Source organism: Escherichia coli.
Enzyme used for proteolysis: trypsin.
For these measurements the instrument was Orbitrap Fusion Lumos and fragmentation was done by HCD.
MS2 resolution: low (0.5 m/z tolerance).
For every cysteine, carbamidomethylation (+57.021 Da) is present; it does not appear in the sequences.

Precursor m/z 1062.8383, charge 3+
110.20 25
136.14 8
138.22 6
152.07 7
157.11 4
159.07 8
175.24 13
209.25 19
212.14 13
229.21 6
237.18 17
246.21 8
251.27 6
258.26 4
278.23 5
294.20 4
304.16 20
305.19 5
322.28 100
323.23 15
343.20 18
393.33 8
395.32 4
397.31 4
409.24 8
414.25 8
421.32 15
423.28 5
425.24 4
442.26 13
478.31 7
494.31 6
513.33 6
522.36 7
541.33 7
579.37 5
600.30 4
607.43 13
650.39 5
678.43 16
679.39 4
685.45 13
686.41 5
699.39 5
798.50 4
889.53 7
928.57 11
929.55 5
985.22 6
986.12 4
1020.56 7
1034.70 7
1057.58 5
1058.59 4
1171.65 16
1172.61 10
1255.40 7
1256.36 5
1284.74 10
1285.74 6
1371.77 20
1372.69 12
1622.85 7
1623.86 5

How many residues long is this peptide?
It contains 28 residues.

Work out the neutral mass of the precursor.
First m/z − 1.00728, then × 3: 3185.493 Da.

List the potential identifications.
ALHVGEAPNMVVCWGGHSINENEYLYAR (confident)

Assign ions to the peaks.
110.20 immonium H, 136.14 immonium Y, 159.07 immonium W, 175.24 y1, 229.21 y2-NH3, 246.21 y2, 294.20 a3, 304.16 b6(2+) or b3-H2O, 322.28 b3, 343.20 y5(2+), 393.33 a4, 409.24 y3, 421.32 b4, 478.31 b5, 522.36 y4, 579.37 a6, 607.43 b6, 678.43 b7, 679.39 b7 13C, 685.45 y5, 889.53 b9, 928.57 y7, 929.55 y7 13C, 985.22 y16(2+), 1020.56 b10, 1034.70 y17(2+), 1057.58 y8, 1058.59 y8 13C, 1171.65 y9, 1172.61 y9 13C, 1255.40 y21(2+), 1284.74 y10, 1285.74 y10 13C, 1371.77 y11, 1372.69 y11 13C, 1622.85 y14, 1623.86 y14 13C

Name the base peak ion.
Identity of m/z 322.28: b3 - the first 3 residues (ALH), charge 1+.

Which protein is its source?
Pyrimidine/purine nucleotide 5'-monophosphate nucleosidase (ppnN, P0ADS0), residues 141 to 168.

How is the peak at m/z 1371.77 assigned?
For m/z 1371.77, the assignment is y11: the last 11 residues (SINENEYLYAR), charge 1+.

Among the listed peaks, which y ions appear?
y1, y2, y3, y4, y5, y7, y8, y9, y10, y11, y14, y16, y17 and y21.